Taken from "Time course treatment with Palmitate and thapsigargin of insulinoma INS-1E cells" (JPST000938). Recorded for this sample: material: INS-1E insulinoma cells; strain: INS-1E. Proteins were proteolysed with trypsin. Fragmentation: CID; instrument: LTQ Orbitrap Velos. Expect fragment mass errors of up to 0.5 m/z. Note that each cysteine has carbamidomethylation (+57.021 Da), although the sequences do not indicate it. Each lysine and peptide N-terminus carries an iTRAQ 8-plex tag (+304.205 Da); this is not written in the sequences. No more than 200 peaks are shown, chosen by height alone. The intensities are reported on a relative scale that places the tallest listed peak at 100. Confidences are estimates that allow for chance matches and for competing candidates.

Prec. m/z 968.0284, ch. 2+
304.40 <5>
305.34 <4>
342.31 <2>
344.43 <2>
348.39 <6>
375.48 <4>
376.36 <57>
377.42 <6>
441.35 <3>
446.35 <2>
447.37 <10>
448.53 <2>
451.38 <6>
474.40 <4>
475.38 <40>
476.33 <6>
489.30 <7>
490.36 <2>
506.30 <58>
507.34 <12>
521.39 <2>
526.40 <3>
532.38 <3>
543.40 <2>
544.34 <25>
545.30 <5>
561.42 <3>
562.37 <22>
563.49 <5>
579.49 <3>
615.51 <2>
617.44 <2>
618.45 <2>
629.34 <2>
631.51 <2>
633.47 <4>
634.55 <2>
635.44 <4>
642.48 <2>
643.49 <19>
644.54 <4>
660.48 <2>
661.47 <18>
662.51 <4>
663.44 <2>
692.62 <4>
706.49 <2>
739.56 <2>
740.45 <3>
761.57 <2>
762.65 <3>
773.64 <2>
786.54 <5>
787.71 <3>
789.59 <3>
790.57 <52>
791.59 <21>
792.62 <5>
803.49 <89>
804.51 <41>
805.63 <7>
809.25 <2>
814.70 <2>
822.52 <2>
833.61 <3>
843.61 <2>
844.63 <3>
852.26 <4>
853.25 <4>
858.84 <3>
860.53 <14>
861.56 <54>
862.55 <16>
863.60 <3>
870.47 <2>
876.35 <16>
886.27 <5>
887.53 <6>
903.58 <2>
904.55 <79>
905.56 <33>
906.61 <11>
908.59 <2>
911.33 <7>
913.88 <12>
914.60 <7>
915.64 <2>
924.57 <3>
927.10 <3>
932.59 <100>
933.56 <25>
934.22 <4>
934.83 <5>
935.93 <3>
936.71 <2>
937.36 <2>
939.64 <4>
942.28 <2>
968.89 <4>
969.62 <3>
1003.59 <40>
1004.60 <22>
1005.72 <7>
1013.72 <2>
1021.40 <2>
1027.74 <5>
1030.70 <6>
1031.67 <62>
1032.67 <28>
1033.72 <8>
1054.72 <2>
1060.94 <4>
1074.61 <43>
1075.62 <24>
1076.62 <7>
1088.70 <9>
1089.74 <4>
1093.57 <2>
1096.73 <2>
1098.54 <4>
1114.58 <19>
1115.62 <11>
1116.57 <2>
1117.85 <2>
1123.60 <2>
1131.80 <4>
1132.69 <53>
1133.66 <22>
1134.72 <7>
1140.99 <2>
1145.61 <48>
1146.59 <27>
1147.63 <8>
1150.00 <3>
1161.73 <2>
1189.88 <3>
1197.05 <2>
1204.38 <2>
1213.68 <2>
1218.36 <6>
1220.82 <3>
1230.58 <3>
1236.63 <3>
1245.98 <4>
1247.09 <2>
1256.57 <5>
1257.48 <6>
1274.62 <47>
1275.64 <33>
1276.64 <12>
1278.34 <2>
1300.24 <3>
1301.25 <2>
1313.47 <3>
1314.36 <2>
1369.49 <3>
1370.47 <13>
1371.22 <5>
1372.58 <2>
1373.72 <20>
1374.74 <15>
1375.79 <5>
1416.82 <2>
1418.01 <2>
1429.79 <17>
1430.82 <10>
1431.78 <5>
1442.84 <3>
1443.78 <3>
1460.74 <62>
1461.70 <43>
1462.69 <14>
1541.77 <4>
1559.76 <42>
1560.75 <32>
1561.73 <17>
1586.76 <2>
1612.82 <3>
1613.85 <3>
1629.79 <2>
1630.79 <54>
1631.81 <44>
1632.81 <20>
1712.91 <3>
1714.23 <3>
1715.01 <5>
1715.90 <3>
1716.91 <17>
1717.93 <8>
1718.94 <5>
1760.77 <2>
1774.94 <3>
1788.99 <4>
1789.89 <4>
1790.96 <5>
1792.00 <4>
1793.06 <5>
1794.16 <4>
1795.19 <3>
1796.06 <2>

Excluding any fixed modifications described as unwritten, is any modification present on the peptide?
No modifications to list.

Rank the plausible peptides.
AVSVEAAVTPAEPYAR, 99%

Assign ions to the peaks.
506.30: y4; 635.44: y5; 706.49: y6; 803.49: y7; 904.55: y8; 1003.59: y9; 1074.61: y10; 1145.61: y11; 1274.62: y12; 1373.72: y13; 1460.74: y14; 1559.76: y15; 376.36: b1; 475.38: b2; 562.37: b3; 661.47: b4; 790.57: b5; 861.56: b6; 932.59: b7; 1031.67: b8; 1132.69: b9; 1429.79: b12; 489.30: y4-NH3; 617.44: y5-H2O; 1442.84: y14-H2O; 1443.78: y14-NH3; 544.34: b3-H2O; 643.49: b4-H2O; 843.61: b6-H2O; 914.60: b7-H2O; 1013.72: b8-H2O; 348.39: a1; 447.37: a2; 633.47: a4; 833.61: a6; 377.42: b1 M+1; 476.33: b2 M+1; 490.36: y4-NH3 M+1; 507.34: y4 M+1; 545.30: b3-H2O M+1; 563.49: b3 M+1; 644.54: b4-H2O M+1; 662.51: b4 M+1; 791.59: b5 M+1; 804.51: y7 M+1; 862.55: b6 M+1; 905.56: y8 M+1; 915.64: b7-H2O M+1; 933.56: b7 M+1; 1004.60: y9 M+1; 1032.67: b8 M+1; 1075.62: y10 M+1; 1133.66: b9 M+1; 1146.59: y11 M+1; 1275.64: y12 M+1; 1374.74: y13 M+1; 1430.82: b12 M+1; 1461.70: y14 M+1; 1560.75: y15 M+1

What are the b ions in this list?
b1, b2, b3, b4, b5, b6, b7, b8, b9 and b12.